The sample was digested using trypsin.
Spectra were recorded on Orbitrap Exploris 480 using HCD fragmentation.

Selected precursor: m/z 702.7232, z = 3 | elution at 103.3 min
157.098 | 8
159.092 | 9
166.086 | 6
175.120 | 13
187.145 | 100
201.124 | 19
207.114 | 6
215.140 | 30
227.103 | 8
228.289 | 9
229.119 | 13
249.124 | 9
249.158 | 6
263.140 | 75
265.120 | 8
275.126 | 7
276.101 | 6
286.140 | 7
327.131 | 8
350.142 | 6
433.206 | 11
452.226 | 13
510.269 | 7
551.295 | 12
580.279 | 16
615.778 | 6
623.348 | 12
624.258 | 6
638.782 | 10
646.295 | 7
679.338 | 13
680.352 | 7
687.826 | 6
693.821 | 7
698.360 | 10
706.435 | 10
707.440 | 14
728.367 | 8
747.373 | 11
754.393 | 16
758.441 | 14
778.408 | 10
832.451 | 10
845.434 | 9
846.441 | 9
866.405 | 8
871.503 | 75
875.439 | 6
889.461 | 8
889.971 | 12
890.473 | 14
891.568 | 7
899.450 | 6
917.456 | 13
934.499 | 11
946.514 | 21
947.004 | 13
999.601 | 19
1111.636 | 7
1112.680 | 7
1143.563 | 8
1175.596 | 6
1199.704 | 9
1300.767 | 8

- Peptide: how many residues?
  19 amino acid residues.

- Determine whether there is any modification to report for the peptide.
  No modification to report.

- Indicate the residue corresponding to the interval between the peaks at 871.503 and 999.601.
  That is a gap of 128.098, so it matches lysine (K) (residue mass 128.095).

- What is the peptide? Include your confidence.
    TLLDSFETSLKPGTNIITR (confidence 99%)

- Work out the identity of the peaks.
  a2+ = 187.145; y8+ = 871.503; b2+ = 215.140; y17++ = 946.514; y9+ = 999.601; y16++ isotope = 890.473; y1+ = 175.120; y16++ = 889.971; y15++ = 832.451; y11+ = 1199.704; y12+ = 1300.767; y10+ = 1112.680

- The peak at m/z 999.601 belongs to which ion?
  m/z 999.601 is labelled y9+, which refers to the last 9 residues (KPGTNIITR), charge 1+.